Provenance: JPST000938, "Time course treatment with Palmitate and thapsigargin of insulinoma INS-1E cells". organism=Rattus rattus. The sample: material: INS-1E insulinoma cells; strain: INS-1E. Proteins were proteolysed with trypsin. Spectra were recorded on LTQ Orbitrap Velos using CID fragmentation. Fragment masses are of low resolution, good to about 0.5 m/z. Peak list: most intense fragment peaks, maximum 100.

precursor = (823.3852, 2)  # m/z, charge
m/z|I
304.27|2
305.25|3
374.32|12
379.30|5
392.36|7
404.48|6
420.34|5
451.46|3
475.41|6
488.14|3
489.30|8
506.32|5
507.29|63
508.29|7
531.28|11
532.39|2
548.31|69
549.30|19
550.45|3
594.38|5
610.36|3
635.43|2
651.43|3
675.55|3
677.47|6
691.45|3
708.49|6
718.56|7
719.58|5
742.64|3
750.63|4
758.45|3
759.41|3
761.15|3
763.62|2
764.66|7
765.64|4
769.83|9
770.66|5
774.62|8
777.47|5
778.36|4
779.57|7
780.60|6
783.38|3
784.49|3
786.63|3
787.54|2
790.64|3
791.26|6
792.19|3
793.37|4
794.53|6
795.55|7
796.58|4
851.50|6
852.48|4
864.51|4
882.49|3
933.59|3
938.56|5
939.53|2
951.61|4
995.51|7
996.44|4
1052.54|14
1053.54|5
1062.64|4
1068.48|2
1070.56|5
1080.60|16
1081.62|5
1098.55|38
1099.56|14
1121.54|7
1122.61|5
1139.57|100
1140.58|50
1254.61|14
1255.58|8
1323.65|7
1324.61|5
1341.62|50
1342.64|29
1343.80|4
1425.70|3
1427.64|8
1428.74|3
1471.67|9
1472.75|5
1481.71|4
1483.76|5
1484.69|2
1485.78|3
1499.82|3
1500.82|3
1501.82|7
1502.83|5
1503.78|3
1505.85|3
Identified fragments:
304.27 → y2
392.36 → b1
489.30 → b2-18
507.29 → b2
508.29 → b2 isotope
531.28 → y4-17
532.39 → y4-17 isotope
548.31 → y4
549.30 → y4 isotope
594.38 → b3
651.43 → b4
677.47 → y5
708.49 → b5
777.47 → b6-18
795.55 → b6
796.58 → b6 isotope
851.50 → y7
852.48 → y7 isotope
864.51 → b7-18
882.49 → b7
938.56 → y8
939.53 → y8 isotope
995.51 → y9
996.44 → y9 isotope
1052.54 → y10
1053.54 → y10 isotope
1070.56 → a9
1080.60 → b9-18
1081.62 → b9-18 isotope
1098.55 → b9
1099.56 → b9 isotope
1121.54 → y11-18
1139.57 → y11
1140.58 → y11 isotope
1254.61 → y12
1255.58 → y12 isotope
1471.67 → b12
1472.75 → b12 isotope
Best match: (itraq8)-SDSGGSSSEPFER
Confidence: very strong, 99%
Modifications: an iTRAQ 8-plex tag on the N-terminus | Calculated monoisotopic mass: 1644.7534 Da | Error: +1.5 ppm | Share of listed intensity explained: 61% | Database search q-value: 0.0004 | Precursor neutral mass: 1644.756 Da | Residues whose order the peaks leave open: P10-F11